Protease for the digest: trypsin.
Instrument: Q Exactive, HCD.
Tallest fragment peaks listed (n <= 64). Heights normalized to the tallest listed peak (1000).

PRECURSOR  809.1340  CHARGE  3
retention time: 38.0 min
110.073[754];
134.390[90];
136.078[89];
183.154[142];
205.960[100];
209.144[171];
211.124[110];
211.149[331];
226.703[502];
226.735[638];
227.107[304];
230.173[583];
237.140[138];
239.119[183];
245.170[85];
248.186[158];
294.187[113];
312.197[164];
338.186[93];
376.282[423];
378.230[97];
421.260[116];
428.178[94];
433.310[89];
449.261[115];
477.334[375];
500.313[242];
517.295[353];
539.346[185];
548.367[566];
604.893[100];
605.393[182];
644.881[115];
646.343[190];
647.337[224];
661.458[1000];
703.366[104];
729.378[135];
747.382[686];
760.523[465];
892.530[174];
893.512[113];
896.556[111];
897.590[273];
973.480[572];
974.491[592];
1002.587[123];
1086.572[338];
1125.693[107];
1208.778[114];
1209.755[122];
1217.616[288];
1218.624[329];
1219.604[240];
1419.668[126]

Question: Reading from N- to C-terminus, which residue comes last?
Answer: Lysine (K)

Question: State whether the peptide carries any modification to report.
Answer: Yes (a TMT 6/10/11-plex tag on the N-terminus and a TMT 6/10/11-plex tag on K18).

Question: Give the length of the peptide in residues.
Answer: Peptide length = 18 residues.

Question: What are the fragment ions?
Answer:
| m/z | ion |
|---|---|
| 376.282 | y1 |
| 477.334 | y2 |
| 548.367 | y3 |
| 661.458 | y4 |
| 760.523 | y5 |
| 897.590 | y6 |
| 1208.778 | y9 |
| 604.893 | y9 2+ |
| 517.295 | b3 |
| 646.343 | b4 |
| 747.382 | b5 |
| 973.480 | b7 |
| 1086.572 | b8 |
| 1217.616 | b9 |
| 729.378 | b5-H2O |
| 183.154 | internal-PL-CO |
| 209.144 | internal-HV-CO |
| 211.124 | internal-TH-CO |
| 211.149 | internal-PL |
| 227.107 | internal-PE |
| 237.140 | internal-HV |
| 239.119 | internal-TH |
| 294.187 | internal-PLT-H2O |
| 312.197 | internal-PLT |
| 338.186 | internal-THV |
| 421.260 | internal-HVLA |
| 449.261 | internal-PLTH |
| 110.073 | H immonium |
| 230.173 | tag ion |
| 974.491 | b7 isotope |
| 1218.624 | b9 isotope |

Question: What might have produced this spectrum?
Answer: [TMT6plex]-ATDETPELMPLTHVLATK[TMT6plex]
Assignment confidence: 99%
Other contenders: nothing close

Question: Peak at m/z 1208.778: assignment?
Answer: The peak at m/z 1208.778 is assigned to y9, which represents the last 9 residues (PLTHVLATK), charge 1+.

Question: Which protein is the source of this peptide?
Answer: S-adenosylmethionine synthase 3 (METK3, Q9SJL8), residues 130 to 147 (shared; other genes: 1).